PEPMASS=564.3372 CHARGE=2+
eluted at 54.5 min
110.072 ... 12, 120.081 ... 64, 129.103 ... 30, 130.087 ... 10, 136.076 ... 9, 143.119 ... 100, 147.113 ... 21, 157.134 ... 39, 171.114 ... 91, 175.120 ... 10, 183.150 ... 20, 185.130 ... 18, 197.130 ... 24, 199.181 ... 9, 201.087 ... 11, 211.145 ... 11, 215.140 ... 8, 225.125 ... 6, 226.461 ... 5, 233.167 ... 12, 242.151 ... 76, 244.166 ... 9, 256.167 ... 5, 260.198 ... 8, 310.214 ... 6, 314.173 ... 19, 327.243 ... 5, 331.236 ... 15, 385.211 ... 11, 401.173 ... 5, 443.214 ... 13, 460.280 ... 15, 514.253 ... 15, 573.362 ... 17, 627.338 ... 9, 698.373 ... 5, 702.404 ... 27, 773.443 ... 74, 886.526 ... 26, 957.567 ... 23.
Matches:
1) GLALAEIEALK - 0.50
2) GLALAELEALK - 0.50
These differ only by I and L, which have the same mass.
Measured neutral mass: 1126.660 Da
Peak labels, taking the likeliest candidate: 147.113 = y1+, 260.198 = y2+, 331.236 = y3+, 460.280 = y4+, 573.362 = y5+, 702.404 = y6+, 773.443 = y7+, 886.526 = y8+, 957.567 = y9+, 171.114 = b2+, 242.151 = b3+, 129.103 = y1-H2O+, 130.087 = y1-NH3+, 143.119 = a2+, 157.134 = int. LA-CO, 185.130 = int. LA, 201.087 = int. AE, 256.167 = int. ALA, 314.173 = int. LAE, 385.211 = int. ALAE, 443.214 = int. AEIE

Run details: Cleavage enzyme: trypsin. Fragmentation: HCD.